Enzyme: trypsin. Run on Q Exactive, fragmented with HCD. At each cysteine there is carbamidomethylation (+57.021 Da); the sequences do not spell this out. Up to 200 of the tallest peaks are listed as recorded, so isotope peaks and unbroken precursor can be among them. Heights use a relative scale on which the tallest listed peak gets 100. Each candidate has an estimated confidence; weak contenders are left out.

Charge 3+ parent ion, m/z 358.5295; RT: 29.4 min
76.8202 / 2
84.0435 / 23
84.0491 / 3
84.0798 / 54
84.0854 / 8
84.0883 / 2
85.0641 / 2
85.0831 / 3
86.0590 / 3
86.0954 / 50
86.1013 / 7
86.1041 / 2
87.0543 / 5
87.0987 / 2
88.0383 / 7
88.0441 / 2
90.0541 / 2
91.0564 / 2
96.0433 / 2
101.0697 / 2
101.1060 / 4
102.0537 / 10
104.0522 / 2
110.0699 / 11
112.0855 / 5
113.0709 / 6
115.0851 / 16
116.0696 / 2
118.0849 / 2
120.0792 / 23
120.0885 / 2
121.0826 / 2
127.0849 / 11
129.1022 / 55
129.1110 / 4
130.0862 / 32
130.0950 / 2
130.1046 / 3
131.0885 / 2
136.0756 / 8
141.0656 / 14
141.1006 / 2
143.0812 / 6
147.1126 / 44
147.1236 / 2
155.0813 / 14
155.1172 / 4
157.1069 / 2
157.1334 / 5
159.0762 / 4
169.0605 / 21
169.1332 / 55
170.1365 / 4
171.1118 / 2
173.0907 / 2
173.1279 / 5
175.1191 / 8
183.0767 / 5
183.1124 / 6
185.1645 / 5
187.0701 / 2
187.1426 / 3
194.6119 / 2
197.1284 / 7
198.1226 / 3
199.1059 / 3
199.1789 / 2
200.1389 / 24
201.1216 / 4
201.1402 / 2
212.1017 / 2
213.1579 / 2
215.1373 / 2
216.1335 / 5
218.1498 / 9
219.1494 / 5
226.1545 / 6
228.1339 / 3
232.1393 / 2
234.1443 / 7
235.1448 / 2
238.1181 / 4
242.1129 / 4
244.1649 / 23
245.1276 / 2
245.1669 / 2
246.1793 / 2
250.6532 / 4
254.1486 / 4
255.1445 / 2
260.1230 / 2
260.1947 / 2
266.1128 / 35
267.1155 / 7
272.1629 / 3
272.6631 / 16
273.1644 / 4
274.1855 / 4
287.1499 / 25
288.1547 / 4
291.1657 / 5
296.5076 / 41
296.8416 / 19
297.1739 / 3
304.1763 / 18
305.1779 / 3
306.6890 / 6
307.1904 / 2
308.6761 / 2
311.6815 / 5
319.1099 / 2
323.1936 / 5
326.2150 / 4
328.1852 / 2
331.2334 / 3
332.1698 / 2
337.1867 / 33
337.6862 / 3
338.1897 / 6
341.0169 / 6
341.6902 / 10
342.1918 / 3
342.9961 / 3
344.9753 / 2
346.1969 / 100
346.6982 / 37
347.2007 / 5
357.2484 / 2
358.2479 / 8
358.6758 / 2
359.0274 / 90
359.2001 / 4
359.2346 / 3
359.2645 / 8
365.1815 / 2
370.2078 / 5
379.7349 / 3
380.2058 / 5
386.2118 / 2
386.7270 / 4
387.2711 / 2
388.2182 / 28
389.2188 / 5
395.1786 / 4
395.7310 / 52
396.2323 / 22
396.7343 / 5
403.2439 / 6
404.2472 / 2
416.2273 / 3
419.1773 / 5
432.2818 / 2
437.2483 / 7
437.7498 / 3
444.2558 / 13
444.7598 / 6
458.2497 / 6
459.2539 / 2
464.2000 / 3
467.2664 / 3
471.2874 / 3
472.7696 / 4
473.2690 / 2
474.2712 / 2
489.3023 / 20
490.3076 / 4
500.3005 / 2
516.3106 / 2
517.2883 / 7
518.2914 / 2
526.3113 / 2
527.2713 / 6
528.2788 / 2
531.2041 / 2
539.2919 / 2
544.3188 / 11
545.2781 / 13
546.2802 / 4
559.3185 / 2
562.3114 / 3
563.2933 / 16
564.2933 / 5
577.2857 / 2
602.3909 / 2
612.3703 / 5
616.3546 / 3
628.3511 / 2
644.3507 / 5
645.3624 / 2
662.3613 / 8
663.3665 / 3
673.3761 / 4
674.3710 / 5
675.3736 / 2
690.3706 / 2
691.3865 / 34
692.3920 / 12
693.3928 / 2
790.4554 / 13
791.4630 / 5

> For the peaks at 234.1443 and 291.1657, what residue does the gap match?
The difference is 57.0214, which corresponds to glycine (G), residue mass 57.0215.

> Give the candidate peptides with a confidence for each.
#1 EGPVFRPGSK (0.99)

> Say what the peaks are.
84.0435 imm E-18, 84.0798 imm K-17, 101.1060 imm K, 102.0537 a1, 112.0855 imm R-17, 120.0792 imm F, 121.0826 imm F iso1, 129.1022 y1-18, 130.0862 y1-17, 131.0885 y1-17 iso1, 147.1126 y1, 159.0762 a2, 169.0605 b2-18, 187.0701 b2, 194.6119 y4^2+, 216.1335 y2-18, 234.1443 y2, 242.1129 internal-PGS, 254.1486 internal-GPV, 266.1128 b3-18, 267.1155 b3-18 iso1, 272.6631 y5^2+, 273.1644 y5^2+ iso1, 291.1657 y3, 296.5076 y8^3+, 296.8416 y8^3+ iso1, 297.1739 y8^3+ iso2, 346.1969 y6^2+, 346.6982 y6^2+ iso1, 347.2007 y6^2+ iso2, 365.1815 b4-18, 370.2078 y4-18, 386.7270 y7-18^2+, 388.2182 y4, 389.2188 y4 iso1, 395.7310 y7^2+, 396.2323 y7^2+ iso1, 396.7343 y7^2+ iso2, 403.2439 internal-VFR, 404.2472 internal-VFR iso1, 444.2558 y8^2+, 444.7598 y8^2+ iso1, 458.2497 internal-FRPG, 459.2539 internal-FRPG iso1, 472.7696 y9^2+, 473.2690 y9^2+ iso1, 500.3005 internal-PVFR, 526.3113 y5-18, 544.3188 y5, 673.3761 y6-18, 691.3865 y6, 692.3920 y6 iso1, 693.3928 y6 iso2, 790.4554 y7, 791.4630 y7 iso1